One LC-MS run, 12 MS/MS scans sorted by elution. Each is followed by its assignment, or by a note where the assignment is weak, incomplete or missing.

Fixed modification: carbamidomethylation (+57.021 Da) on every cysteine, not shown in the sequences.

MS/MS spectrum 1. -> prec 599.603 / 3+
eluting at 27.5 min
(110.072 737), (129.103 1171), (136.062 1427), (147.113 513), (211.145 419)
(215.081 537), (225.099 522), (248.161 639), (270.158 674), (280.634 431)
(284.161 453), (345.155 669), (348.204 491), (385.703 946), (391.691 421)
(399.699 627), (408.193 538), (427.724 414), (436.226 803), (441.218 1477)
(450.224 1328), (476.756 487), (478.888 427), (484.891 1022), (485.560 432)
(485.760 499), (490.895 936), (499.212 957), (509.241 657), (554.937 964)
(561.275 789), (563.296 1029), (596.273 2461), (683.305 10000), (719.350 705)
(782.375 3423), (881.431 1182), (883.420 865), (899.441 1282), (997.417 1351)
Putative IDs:
* LPHSQSS(+79.97)PTVSSTCTK: 75%
* LPHSQS(+79.97)SPTVSSTCTK: 20%
Too few site-determining ions to place the modification firmly.
Species: Homo sapiens
Assignments under the best match:
(110.072 737) (H immonium), (129.103 1171) (y1-H2O), (136.062 1427) (n/a), (147.113 513) (y1), (211.145 419) (b2)
(215.081 537) (n/a), (225.099 522) (internal-HS), (248.161 639) (y2), (270.158 674) (n/a), (280.634 431) (n/a)
(284.161 453) (n/a), (345.155 669) (n/a), (348.204 491) (b3), (385.703 946) (n/a), (391.691 421) (y7++)
(399.699 627) (n/a), (408.193 538) (y3), (427.724 414) (n/a), (436.226 803) (n/a), (441.218 1477) (n/a)
(450.224 1328) (n/a), (476.756 487) (n/a), (478.888 427) (n/a), (484.891 1022) (n/a), (485.560 432) (n/a)
(485.760 499) (n/a), (490.895 936) (n/a), (499.212 957) (b9-H2O++), (509.241 657) (y4), (554.937 964) (n/a)
(561.275 789) (n/a), (563.296 1029) (b5), (596.273 2461) (y5), (683.305 10000) (y6), (719.350 705) (b7-H3PO4)
(782.375 3423) (y7), (881.431 1182) (n/a), (883.420 865) (y8), (899.441 1282) (n/a), (997.417 1351) (b9-H2O)

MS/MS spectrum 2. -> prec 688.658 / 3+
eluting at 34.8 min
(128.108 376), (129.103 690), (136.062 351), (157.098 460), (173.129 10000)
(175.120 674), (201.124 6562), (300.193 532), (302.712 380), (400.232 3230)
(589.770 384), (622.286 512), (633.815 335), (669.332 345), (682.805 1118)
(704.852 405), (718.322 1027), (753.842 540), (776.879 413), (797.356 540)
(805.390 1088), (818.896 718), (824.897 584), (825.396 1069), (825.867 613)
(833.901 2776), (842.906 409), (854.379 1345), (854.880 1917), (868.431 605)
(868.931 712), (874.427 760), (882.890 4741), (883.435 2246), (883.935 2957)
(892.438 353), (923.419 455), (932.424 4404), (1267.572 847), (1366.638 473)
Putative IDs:
* TVVGGGSAAGEGEARPST(+79.97)PQR: 65%
* TVVGGGSAAGEGEARPS(+79.97)TPQR: 30%
Too few site-determining ions to place the modification firmly.
Species: Homo sapiens
Assignments under the best match:
(128.108 376) (n/a), (129.103 690) (internal-VG-CO), (136.062 351) (n/a), (157.098 460) (internal-VG), (173.129 10000) (a2)
(175.120 674) (y1), (201.124 6562) (b2), (300.193 532) (b3), (302.712 380) (n/a), (400.232 3230) (y3)
(589.770 384) (y10++), (622.286 512) (n/a), (633.815 335) (y12-H3PO4++), (669.332 345) (y13-H3PO4++), (682.805 1118) (y12++)
(704.852 405) (y14-H3PO4++), (718.322 1027) (y13++), (753.842 540) (y14++), (776.879 413) (y16-H3PO4++), (797.356 540) (y15++)
(805.390 1088) (y17-H3PO4++), (818.896 718) (n/a), (824.897 584) (n/a), (825.396 1069) (n/a), (825.867 613) (y16++)
(833.901 2776) (y18-H3PO4++), (842.906 409) (n/a), (854.379 1345) (y17++), (854.880 1917) (y17++ 13C), (868.431 605) (n/a)
(868.931 712) (n/a), (874.427 760) (n/a), (882.890 4741) (y18++), (883.435 2246) (y19-H3PO4++), (883.935 2957) (y19-H3PO4++ 13C)
(892.438 353) (n/a), (923.419 455) (y19-H2O++), (932.424 4404) (y19++), (1267.572 847) (n/a), (1366.638 473) (n/a)

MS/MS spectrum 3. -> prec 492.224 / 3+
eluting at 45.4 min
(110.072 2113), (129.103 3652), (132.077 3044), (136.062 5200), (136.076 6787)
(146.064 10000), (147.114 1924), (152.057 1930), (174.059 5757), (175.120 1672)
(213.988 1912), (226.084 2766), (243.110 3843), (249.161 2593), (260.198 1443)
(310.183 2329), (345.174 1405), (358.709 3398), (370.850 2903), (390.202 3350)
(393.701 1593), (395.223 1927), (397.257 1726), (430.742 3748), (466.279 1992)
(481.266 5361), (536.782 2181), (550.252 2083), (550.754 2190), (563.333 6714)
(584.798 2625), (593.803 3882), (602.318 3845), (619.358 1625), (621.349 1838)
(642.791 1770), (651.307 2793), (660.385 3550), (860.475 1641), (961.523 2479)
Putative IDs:
* (+42.01)-MNQTAS(+79.97)VSHHIK: 98%
Formula: C58H96N19O22PS
Monoisotopic mass: 1473.6436 Da
Bond coverage: 5 of 11
Species: Homo sapiens
Assignments:
(110.072 2113) (H immonium), (129.103 3652) (y1-H2O), (132.077 3044) (n/a), (136.062 5200) (n/a), (136.076 6787) (n/a)
(146.064 10000) (a1), (147.114 1924) (y1), (152.057 1930) (n/a), (174.059 5757) (b1), (175.120 1672) (n/a)
(213.988 1912) (n/a), (226.084 2766) (n/a), (243.110 3843) (n/a), (249.161 2593) (n/a), (260.198 1443) (y2)
(310.183 2329) (n/a), (345.174 1405) (n/a), (358.709 3398) (n/a), (370.850 2903) (n/a), (390.202 3350) (n/a)
(393.701 1593) (n/a), (395.223 1927) (y7-H3PO4++), (397.257 1726) (y3), (430.742 3748) (y8-H3PO4++), (466.279 1992) (n/a)
(481.266 5361) (y9-H3PO4++), (536.782 2181) (n/a), (550.252 2083) (n/a), (550.754 2190) (n/a), (563.333 6714) (n/a)
(584.798 2625) (n/a), (593.803 3882) (n/a), (602.318 3845) (y11-H3PO4++), (619.358 1625) (n/a), (621.349 1838) (y5)
(642.791 1770) (y11-NH3++), (651.307 2793) (y11++), (660.385 3550) (n/a), (860.475 1641) (y8-H3PO4), (961.523 2479) (y9-H3PO4)

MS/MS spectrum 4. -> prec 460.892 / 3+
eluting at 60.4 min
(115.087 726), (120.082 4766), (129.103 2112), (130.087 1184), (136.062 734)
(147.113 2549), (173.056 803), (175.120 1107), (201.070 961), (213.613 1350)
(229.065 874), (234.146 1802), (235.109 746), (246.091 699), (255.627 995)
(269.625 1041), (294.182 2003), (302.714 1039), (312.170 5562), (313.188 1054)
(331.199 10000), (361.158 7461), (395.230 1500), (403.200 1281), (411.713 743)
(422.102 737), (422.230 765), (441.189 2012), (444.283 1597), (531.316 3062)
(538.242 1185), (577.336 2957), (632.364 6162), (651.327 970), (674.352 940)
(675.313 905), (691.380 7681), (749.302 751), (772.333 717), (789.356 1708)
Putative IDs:
* FSHS(+79.97)PLTSLPSK: 95%
Formula: C59H94N15O21P
Monoisotopic mass: 1379.6486 Da
Bond coverage: 7 of 11
Species: Homo sapiens
Assignments:
(115.087 726) (n/a), (120.082 4766) (F immonium), (129.103 2112) (y1-H2O), (130.087 1184) (y1-NH3), (136.062 734) (n/a)
(147.113 2549) (y1), (173.056 803) (n/a), (175.120 1107) (n/a), (201.070 961) (n/a), (213.613 1350) (n/a)
(229.065 874) (n/a), (234.146 1802) (y2), (235.109 746) (b2), (246.091 699) (n/a), (255.627 995) (n/a)
(269.625 1041) (b5-H3PO4++), (294.182 2003) (n/a), (302.714 1039) (n/a), (312.170 5562) (n/a), (313.188 1054) (y3-H2O)
(331.199 10000) (y3), (361.158 7461) (n/a), (395.230 1500) (n/a), (403.200 1281) (n/a), (411.713 743) (n/a)
(422.102 737) (n/a), (422.230 765) (n/a), (441.189 2012) (b4-H3PO4), (444.283 1597) (y4), (531.316 3062) (y5)
(538.242 1185) (b5-H3PO4), (577.336 2957) (n/a), (632.364 6162) (y6), (651.327 970) (b6-H3PO4), (674.352 940) (n/a)
(675.313 905) (n/a), (691.380 7681) (n/a), (749.302 751) (b6), (772.333 717) (n/a), (789.356 1708) (n/a)

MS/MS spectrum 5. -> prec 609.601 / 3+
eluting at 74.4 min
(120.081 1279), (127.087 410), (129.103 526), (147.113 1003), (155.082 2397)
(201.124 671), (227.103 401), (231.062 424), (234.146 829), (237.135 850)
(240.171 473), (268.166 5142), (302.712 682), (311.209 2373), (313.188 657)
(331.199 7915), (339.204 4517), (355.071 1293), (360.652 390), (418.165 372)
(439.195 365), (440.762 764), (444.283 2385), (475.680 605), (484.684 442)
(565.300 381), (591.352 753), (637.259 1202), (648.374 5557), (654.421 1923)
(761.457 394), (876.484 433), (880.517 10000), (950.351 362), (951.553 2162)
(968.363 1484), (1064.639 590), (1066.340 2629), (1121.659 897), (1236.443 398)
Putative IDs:
* VHSDS(+79.97)ETDDIGFIPSK: 80%
* VHSDSET(+79.97)DDIGFIPSK: 10%
* VHS(+79.97)DSETDDIGFIPSK: 5%
Too few site-determining ions to place the modification firmly.
Species: Homo sapiens
Assignments under the best match:
(120.081 1279) (F immonium), (127.087 410) (n/a), (129.103 526) (y1-H2O), (147.113 1003) (y1), (155.082 2397) (n/a)
(201.124 671) (n/a), (227.103 401) (n/a), (231.062 424) (internal-DD), (234.146 829) (y2), (237.135 850) (b2)
(240.171 473) (n/a), (268.166 5142) (n/a), (302.712 682) (n/a), (311.209 2373) (n/a), (313.188 657) (y3-H2O)
(331.199 7915) (y3), (339.204 4517) (n/a), (355.071 1293) (n/a), (360.652 390) (n/a), (418.165 372) (n/a)
(439.195 365) (b4), (440.762 764) (n/a), (444.283 2385) (y4), (475.680 605) (n/a), (484.684 442) (b9-H3PO4++)
(565.300 381) (n/a), (591.352 753) (y5), (637.259 1202) (b6-H3PO4), (648.374 5557) (y6), (654.421 1923) (n/a)
(761.457 394) (y7), (876.484 433) (y8), (880.517 10000) (n/a), (950.351 362) (n/a), (951.553 2162) (n/a)
(968.363 1484) (b9-H3PO4), (1064.639 590) (n/a), (1066.340 2629) (b9), (1121.659 897) (n/a), (1236.443 398) (b11)

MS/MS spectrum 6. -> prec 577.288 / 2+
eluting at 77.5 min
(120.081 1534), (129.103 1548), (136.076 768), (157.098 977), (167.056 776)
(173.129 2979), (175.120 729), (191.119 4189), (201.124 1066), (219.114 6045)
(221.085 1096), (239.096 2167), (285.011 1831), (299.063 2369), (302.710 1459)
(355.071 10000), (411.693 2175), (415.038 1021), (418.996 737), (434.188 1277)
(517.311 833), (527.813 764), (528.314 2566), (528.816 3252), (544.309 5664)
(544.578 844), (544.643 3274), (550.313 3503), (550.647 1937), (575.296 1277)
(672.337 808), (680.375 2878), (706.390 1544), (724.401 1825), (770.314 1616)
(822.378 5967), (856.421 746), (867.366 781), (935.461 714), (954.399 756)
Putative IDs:
* AFLPVTS(+79.97)PNK: 75%
* AFLPVT(+79.97)SPNK: 15%
Too few site-determining ions to place the modification firmly.
Species: Homo sapiens
Assignments under the best match:
(120.081 1534) (F immonium), (129.103 1548) (y1-H2O), (136.076 768) (n/a), (157.098 977) (n/a), (167.056 776) (n/a)
(173.129 2979) (n/a), (175.120 729) (n/a), (191.119 4189) (a2), (201.124 1066) (n/a), (219.114 6045) (b2)
(221.085 1096) (n/a), (239.096 2167) (n/a), (285.011 1831) (n/a), (299.063 2369) (n/a), (302.710 1459) (n/a)
(355.071 10000) (n/a), (411.693 2175) (y7++), (415.038 1021) (n/a), (418.996 737) (n/a), (434.188 1277) (n/a)
(517.311 833) (n/a), (527.813 764) (n/a), (528.314 2566) (b5), (528.816 3252) (n/a), (544.309 5664) (n/a)
(544.578 844) (n/a), (544.643 3274) (n/a), (550.313 3503) (n/a), (550.647 1937) (n/a), (575.296 1277) (n/a)
(672.337 808) (n/a), (680.375 2878) (n/a), (706.390 1544) (n/a), (724.401 1825) (y7-H3PO4), (770.314 1616) (n/a)
(822.378 5967) (y7), (856.421 746) (n/a), (867.366 781) (n/a), (935.461 714) (y8), (954.399 756) (n/a)

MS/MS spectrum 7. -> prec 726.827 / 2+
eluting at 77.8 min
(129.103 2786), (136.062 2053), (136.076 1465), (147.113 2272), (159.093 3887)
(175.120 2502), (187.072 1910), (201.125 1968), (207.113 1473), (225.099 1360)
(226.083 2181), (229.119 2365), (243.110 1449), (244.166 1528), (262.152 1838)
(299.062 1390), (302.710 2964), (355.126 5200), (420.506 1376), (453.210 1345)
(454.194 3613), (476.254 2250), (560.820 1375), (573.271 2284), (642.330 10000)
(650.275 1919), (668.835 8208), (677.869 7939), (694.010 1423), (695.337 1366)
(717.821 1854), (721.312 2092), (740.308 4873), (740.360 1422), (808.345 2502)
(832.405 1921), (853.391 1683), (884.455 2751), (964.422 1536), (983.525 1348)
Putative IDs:
* QNEVEIPS(+79.97)PTMK: 98%
Formula: C58H98N15O24PS
Monoisotopic mass: 1451.6367 Da
Bond coverage: 5 of 11
Species: Homo sapiens
Assignments:
(129.103 2786) (y1-H2O), (136.062 2053) (n/a), (136.076 1465) (n/a), (147.113 2272) (y1), (159.093 3887) (n/a)
(175.120 2502) (n/a), (187.072 1910) (n/a), (201.125 1968) (internal-EV-CO), (207.113 1473) (n/a), (225.099 1360) (b2-H2O)
(226.083 2181) (b2-NH3), (229.119 2365) (internal-EV), (243.110 1449) (b2), (244.166 1528) (n/a), (262.152 1838) (n/a)
(299.062 1390) (n/a), (302.710 2964) (n/a), (355.126 5200) (b3-NH3), (420.506 1376) (n/a), (453.210 1345) (b4-H2O)
(454.194 3613) (b4-NH3), (476.254 2250) (y4), (560.820 1375) (n/a), (573.271 2284) (n/a), (642.330 10000) (y6-H3PO4)
(650.275 1919) (n/a), (668.835 8208) (n/a), (677.869 7939) (n/a), (694.010 1423) (n/a), (695.337 1366) (b6-H2O)
(717.821 1854) (prec-H2O++), (721.312 2092) (n/a), (740.308 4873) (y6), (740.360 1422) (n/a), (808.345 2502) (n/a)
(832.405 1921) (n/a), (853.391 1683) (y7), (884.455 2751) (y8-H3PO4), (964.422 1536) (y8-H2O), (983.525 1348) (y9-H3PO4)

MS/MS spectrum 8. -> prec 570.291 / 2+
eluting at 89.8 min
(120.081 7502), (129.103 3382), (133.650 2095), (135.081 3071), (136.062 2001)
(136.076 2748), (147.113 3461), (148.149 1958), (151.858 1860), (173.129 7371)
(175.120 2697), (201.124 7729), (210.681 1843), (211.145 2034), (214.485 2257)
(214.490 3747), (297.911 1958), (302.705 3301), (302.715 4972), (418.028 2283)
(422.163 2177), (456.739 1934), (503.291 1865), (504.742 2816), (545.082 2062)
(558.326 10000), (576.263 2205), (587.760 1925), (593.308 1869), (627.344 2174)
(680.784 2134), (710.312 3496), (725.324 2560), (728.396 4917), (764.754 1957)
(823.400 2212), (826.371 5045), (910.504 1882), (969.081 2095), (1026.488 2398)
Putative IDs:
* LSLTS(+79.97)PLNSK: 98%
Formula: C46H83N12O19P
Monoisotopic mass: 1138.5635 Da
Bond coverage: 6 of 9
Species: Homo sapiens
Assignments:
(120.081 7502) (n/a), (129.103 3382) (y1-H2O), (133.650 2095) (n/a), (135.081 3071) (n/a), (136.062 2001) (n/a)
(136.076 2748) (n/a), (147.113 3461) (y1), (148.149 1958) (n/a), (151.858 1860) (n/a), (173.129 7371) (a2)
(175.120 2697) (n/a), (201.124 7729) (b2), (210.681 1843) (n/a), (211.145 2034) (n/a), (214.485 2257) (n/a)
(214.490 3747) (n/a), (297.911 1958) (n/a), (302.705 3301) (n/a), (302.715 4972) (n/a), (418.028 2283) (n/a)
(422.163 2177) (n/a), (456.739 1934) (n/a), (503.291 1865) (n/a), (504.742 2816) (y9-H2O++), (545.082 2062) (n/a)
(558.326 10000) (y5), (576.263 2205) (n/a), (587.760 1925) (n/a), (593.308 1869) (n/a), (627.344 2174) (y6-H3PO4)
(680.784 2134) (n/a), (710.312 3496) (n/a), (725.324 2560) (y6), (728.396 4917) (y7-H3PO4), (764.754 1957) (n/a)
(823.400 2212) (n/a), (826.371 5045) (y7), (910.504 1882) (n/a), (969.081 2095) (n/a), (1026.488 2398) (y9)

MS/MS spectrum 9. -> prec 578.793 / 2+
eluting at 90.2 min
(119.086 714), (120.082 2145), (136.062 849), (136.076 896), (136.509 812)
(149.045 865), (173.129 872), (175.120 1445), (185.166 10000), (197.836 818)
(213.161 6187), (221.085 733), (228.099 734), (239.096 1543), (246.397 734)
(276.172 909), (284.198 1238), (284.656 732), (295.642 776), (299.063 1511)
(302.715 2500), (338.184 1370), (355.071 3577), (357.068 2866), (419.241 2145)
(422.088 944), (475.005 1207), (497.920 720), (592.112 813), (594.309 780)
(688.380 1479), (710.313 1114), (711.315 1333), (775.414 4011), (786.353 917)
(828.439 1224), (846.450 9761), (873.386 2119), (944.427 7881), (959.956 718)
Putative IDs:
* VLASSLS(+79.97)PFR: 85%
* VLASS(+79.97)LSPFR: 15%
Too few site-determining ions to place the modification firmly.
Formula: C49H82N13O17P
Monoisotopic mass: 1155.5689 Da
Bond coverage: 5 of 9
Species: Homo sapiens
Assignments under the best match:
(119.086 714) (n/a), (120.082 2145) (F immonium), (136.062 849) (n/a), (136.076 896) (n/a), (136.509 812) (n/a)
(149.045 865) (n/a), (173.129 872) (n/a), (175.120 1445) (y1), (185.166 10000) (a2), (197.836 818) (n/a)
(213.161 6187) (b2), (221.085 733) (n/a), (228.099 734) (n/a), (239.096 1543) (n/a), (246.397 734) (n/a)
(276.172 909) (n/a), (284.198 1238) (b3), (284.656 732) (n/a), (295.642 776) (n/a), (299.063 1511) (n/a)
(302.715 2500) (n/a), (338.184 1370) (n/a), (355.071 3577) (n/a), (357.068 2866) (n/a), (419.241 2145) (y3)
(422.088 944) (n/a), (475.005 1207) (n/a), (497.920 720) (n/a), (592.112 813) (n/a), (594.309 780) (n/a)
(688.380 1479) (y6-H3PO4), (710.313 1114) (n/a), (711.315 1333) (n/a), (775.414 4011) (y7-H3PO4), (786.353 917) (y6)
(828.439 1224) (n/a), (846.450 9761) (y8-H3PO4), (873.386 2119) (y7), (944.427 7881) (y8), (959.956 718) (n/a)

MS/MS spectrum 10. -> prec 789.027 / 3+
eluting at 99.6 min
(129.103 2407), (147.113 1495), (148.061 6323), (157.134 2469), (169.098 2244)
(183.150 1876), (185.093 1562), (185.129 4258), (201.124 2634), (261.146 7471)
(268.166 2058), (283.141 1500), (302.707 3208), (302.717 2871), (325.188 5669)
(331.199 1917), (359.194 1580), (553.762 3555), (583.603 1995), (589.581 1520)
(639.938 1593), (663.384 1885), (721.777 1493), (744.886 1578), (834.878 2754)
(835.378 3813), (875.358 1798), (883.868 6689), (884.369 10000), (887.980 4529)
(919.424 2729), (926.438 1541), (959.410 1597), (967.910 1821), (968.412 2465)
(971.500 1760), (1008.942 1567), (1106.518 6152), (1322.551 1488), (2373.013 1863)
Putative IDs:
* EKEAAGGNDSS(+79.97)GATSPINPAVALE: 40%
* EKEAAGGNDSSGATS(+79.97)PINPAVALE: 35%
* EKEAAGGNDSSGAT(+79.97)SPINPAVALE: 10%
* anything else: 15%
Too few site-determining ions to place the modification firmly.
Species: Homo sapiens
Assignments under the best match:
(129.103 2407) (n/a), (147.113 1495) (n/a), (148.061 6323) (y1), (157.134 2469) (n/a), (169.098 2244) (n/a)
(183.150 1876) (n/a), (185.093 1562) (b3-H2O++), (185.129 4258) (n/a), (201.124 2634) (n/a), (261.146 7471) (y2)
(268.166 2058) (internal-PAV), (283.141 1500) (internal-NPA), (302.707 3208) (n/a), (302.717 2871) (n/a), (325.188 5669) (internal-PIN)
(331.199 1917) (n/a), (359.194 1580) (a3), (553.762 3555) (n/a), (583.603 1995) (n/a), (589.581 1520) (n/a)
(639.938 1593) (n/a), (663.384 1885) (n/a), (721.777 1493) (b15++), (744.886 1578) (n/a), (834.878 2754) (b18-H3PO4++)
(835.378 3813) (b18-H3PO4++ 13C), (875.358 1798) (b18-NH3++), (883.868 6689) (b18++), (884.369 10000) (b18++ 13C), (887.980 4529) (n/a)
(919.424 2729) (n/a), (926.438 1541) (n/a), (959.410 1597) (b10), (967.910 1821) (b20++), (968.412 2465) (b20++ 13C)
(971.500 1760) (n/a), (1008.942 1567) (b21-NH3++), (1106.518 6152) (n/a), (1322.551 1488) (n/a), (2373.013 1863) (n/a)

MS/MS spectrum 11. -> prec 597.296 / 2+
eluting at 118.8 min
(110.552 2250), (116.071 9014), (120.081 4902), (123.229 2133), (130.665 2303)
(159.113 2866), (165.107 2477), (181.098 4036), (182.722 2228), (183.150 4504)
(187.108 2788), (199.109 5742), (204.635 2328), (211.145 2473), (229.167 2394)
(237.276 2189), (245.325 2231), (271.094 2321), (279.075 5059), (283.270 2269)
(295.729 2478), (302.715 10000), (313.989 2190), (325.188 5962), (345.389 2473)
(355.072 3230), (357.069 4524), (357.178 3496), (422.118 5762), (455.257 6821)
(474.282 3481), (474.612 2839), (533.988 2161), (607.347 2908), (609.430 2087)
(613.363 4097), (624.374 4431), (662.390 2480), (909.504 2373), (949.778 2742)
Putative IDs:
* VSPLNLSSVT(+79.97)P: 85%
* anything else: 15%
Formula: C49H85N12O20P
Monoisotopic mass: 1192.5741 Da
Bond coverage: 3 of 10
Species: Homo sapiens
Assignments:
(110.552 2250) (n/a), (116.071 9014) (y1), (120.081 4902) (n/a), (123.229 2133) (n/a), (130.665 2303) (n/a)
(159.113 2866) (a2), (165.107 2477) (n/a), (181.098 4036) (n/a), (182.722 2228) (n/a), (183.150 4504) (n/a)
(187.108 2788) (b2), (199.109 5742) (y2-H3PO4), (204.635 2328) (n/a), (211.145 2473) (n/a), (229.167 2394) (n/a)
(237.276 2189) (n/a), (245.325 2231) (n/a), (271.094 2321) (n/a), (279.075 5059) (y2-H2O), (283.270 2269) (n/a)
(295.729 2478) (n/a), (302.715 10000) (n/a), (313.989 2190) (n/a), (325.188 5962) (internal-PLN), (345.389 2473) (n/a)
(355.072 3230) (n/a), (357.069 4524) (n/a), (357.178 3496) (n/a), (422.118 5762) (n/a), (455.257 6821) (n/a)
(474.282 3481) (n/a), (474.612 2839) (n/a), (533.988 2161) (n/a), (607.347 2908) (b6-NH3), (609.430 2087) (n/a)
(613.363 4097) (n/a), (624.374 4431) (b6), (662.390 2480) (n/a), (909.504 2373) (y9-H3PO4), (949.778 2742) (n/a)

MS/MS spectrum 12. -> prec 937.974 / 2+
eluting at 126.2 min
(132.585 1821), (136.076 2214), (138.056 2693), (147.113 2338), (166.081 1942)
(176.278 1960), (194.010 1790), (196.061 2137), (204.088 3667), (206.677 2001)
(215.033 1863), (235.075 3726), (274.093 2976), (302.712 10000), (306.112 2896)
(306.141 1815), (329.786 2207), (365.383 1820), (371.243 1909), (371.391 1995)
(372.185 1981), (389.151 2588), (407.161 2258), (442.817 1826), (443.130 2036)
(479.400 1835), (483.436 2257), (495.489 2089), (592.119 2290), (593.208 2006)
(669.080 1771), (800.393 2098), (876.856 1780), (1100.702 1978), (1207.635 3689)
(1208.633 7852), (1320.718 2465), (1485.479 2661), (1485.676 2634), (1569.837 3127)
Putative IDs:
* SM(+15.99)AFLTCCLLKCVKK: 65%
* M(+15.99)SATFIGNSTAIQELFK via the M+1 peak: 15%
* anything else: 20%
The evidence is split between these peptides.
Assignments under the best match:
(132.585 1821) (n/a), (136.076 2214) (n/a), (138.056 2693) (n/a), (147.113 2338) (y1), (166.081 1942) (n/a)
(176.278 1960) (n/a), (194.010 1790) (n/a), (196.061 2137) (n/a), (204.088 3667) (n/a), (206.677 2001) (n/a)
(215.033 1863) (n/a), (235.075 3726) (b2), (274.093 2976) (n/a), (302.712 10000) (n/a), (306.112 2896) (b3)
(306.141 1815) (n/a), (329.786 2207) (n/a), (365.383 1820) (n/a), (371.243 1909) (n/a), (371.391 1995) (n/a)
(372.185 1981) (n/a), (389.151 2588) (n/a), (407.161 2258) (n/a), (442.817 1826) (n/a), (443.130 2036) (n/a)
(479.400 1835) (n/a), (483.436 2257) (n/a), (495.489 2089) (n/a), (592.119 2290) (n/a), (593.208 2006) (n/a)
(669.080 1771) (n/a), (800.393 2098) (n/a), (876.856 1780) (n/a), (1100.702 1978) (n/a), (1207.635 3689) (n/a)
(1208.633 7852) (y9), (1320.718 2465) (n/a), (1485.479 2661) (n/a), (1485.676 2634) (n/a), (1569.837 3127) (y12)

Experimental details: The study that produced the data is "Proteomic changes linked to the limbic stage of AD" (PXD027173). The sample was prepared from Homo sapiens. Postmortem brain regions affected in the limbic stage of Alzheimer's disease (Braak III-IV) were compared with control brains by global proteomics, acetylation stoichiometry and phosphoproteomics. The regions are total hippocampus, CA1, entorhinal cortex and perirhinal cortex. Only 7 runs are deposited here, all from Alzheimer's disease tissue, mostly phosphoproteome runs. The sample was digested using trypsin. Spectra from Q Exactive HF, fragmentation method HCD.